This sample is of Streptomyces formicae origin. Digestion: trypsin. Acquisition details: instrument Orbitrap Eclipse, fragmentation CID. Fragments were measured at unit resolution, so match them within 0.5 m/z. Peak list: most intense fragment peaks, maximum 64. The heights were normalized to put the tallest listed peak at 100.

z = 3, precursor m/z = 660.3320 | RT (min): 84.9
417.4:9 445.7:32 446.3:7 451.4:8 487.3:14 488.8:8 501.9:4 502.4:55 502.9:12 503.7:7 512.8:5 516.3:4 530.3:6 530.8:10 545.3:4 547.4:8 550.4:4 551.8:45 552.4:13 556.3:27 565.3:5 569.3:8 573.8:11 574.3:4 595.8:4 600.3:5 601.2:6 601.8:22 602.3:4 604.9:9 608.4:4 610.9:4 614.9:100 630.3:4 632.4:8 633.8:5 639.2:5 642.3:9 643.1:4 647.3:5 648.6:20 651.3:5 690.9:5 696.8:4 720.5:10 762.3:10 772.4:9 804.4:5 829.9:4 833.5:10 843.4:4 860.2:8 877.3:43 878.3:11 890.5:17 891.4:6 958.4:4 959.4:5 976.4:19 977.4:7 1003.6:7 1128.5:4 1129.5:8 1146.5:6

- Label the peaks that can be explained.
  y5 at 647.3 | y6 at 762.3 | y7 at 877.3 | y8 at 976.4 | y8^2 at 488.8 | y9^2 at 545.3 | y10 at 1146.5 | y10^2 at 573.8 | b4 at 720.5 | b5 at 833.5 | b5^2 at 417.4 | b6 at 890.5 | b6^2 at 445.7 | b7 at 1003.6 | b7^2 at 502.4 | b8^2 at 551.8 | y8-H2O at 958.4 | y8-NH3 at 959.4 | y10-H2O at 1128.5 | y10-NH3 at 1129.5 | y7+i at 878.3 | b6+i at 891.4 | y8+i at 977.4

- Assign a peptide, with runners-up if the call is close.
  [TMTpro]-ASAWLGLVDDNNDER [0.99]